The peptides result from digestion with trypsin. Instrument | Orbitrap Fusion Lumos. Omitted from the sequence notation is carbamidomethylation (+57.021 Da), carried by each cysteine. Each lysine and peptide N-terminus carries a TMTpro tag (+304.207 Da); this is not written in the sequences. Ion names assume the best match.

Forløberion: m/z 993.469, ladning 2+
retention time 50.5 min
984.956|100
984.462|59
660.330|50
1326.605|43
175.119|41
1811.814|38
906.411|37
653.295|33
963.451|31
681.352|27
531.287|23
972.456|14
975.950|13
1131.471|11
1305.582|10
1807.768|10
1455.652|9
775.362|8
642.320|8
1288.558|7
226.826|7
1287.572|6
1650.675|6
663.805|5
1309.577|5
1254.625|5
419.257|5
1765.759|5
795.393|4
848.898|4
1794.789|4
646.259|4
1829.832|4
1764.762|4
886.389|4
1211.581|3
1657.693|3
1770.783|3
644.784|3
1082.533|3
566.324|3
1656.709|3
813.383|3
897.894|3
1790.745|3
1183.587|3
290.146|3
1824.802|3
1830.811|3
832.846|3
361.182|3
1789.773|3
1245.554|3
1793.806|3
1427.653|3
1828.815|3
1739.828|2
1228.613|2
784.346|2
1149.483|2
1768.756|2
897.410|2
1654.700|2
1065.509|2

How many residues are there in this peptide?
Residues: 14.

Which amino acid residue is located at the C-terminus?
The residue is arginine (R).

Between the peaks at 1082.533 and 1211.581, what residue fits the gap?
A gap of 129.048 fits glutamate (E), residue mass 129.043.

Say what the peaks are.
175.119 (y1); 290.146 (y2); 361.182 (y3); 531.287 (y5); 660.330 (y6); 775.362 (y7); 1305.582 (y11); 653.295 (y11 2+); 784.346 (y13 2+); 419.257 (b1); 566.324 (b2); 681.352 (b3); 795.393 (b4); 1082.533 (b6); 1211.581 (b7); 1326.605 (b8); 663.805 (b8 2+); 1455.652 (b9); 813.383 (b11 2+); 848.898 (b12 2+); 1811.814 (b13); 906.411 (b13 2+); 642.320 (y6-H2O); 886.389 (y8-H2O); 1287.572 (y11-H2O); 1288.558 (y11-NH3); 644.784 (y11-NH3 2+); 1065.509 (b6-NH3); 1309.577 (b8-NH3); 1793.806 (b13-H2O); 1794.789 (b13-NH3); 897.410 (b13-H2O 2+); 897.894 (b13-NH3 2+); 1183.587 (a7); 1427.653 (a9); 984.462 (precursor-H2O 2+); 984.956 (precursor-NH3 2+)

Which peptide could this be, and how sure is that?
1. NFDNMREDEGLADR: confident

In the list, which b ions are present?
b1, b2, b3, b4, b6, b7, b8, b9, b11, b12 and b13.

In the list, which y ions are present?
y1, y2, y3, y5, y6, y7, y11 and y13.

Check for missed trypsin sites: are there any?
1 in total, after R6.

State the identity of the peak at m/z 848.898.
Ion: b12 2+. m/z: 848.898. Corresponds to the first 12 residues (NFDNMREDEGLA), charge 2+.